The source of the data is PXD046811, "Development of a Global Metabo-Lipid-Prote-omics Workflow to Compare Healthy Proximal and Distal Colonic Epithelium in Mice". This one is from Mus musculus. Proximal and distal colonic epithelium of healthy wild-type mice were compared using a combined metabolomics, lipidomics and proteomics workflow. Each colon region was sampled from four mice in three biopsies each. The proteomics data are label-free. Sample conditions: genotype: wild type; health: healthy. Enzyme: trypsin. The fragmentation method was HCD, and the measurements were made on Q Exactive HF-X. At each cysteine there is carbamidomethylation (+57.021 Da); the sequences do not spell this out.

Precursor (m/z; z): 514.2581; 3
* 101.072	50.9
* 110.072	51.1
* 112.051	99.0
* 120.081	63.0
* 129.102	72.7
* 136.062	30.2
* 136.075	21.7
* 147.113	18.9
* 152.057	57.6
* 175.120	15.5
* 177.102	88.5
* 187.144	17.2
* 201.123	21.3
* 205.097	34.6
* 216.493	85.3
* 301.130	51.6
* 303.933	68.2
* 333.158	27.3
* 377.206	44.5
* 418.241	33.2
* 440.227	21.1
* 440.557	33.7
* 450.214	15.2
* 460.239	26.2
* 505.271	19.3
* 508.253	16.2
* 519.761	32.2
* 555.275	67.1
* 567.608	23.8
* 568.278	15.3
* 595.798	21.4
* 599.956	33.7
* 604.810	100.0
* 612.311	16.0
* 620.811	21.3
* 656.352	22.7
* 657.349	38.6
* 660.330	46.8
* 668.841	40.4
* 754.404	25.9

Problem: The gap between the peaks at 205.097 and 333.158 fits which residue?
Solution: The gap equals 128.061 and corresponds to glutamine (Q), which has a residue mass of 128.059.

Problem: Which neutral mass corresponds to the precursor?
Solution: It is 1539.752 Da, since (m/z − 1.00728) × 3 gives that value.

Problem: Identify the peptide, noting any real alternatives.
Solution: GFQVAPDRHN(+0.98)DRK (confidence 0.95)

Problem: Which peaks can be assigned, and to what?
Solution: 101.07 immonium Q; 110.07 immonium H; 120.08 immonium F; 129.10 y1-18; 147.11 y1; 177.10 a2; 205.10 b2; 333.16 b3; 418.24 y3; 440.23 int(APDR); 508.25 precursor-18^3+; 519.76 y8^2+; 555.28 y9^2+; 595.80 y10-18^2+; 604.81 y10^2+; 660.33 y11-17^2+; 668.84 y11^2+

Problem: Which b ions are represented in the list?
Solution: b2 and b3.

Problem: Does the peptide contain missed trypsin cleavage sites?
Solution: 2, C-terminal to R8 and R12.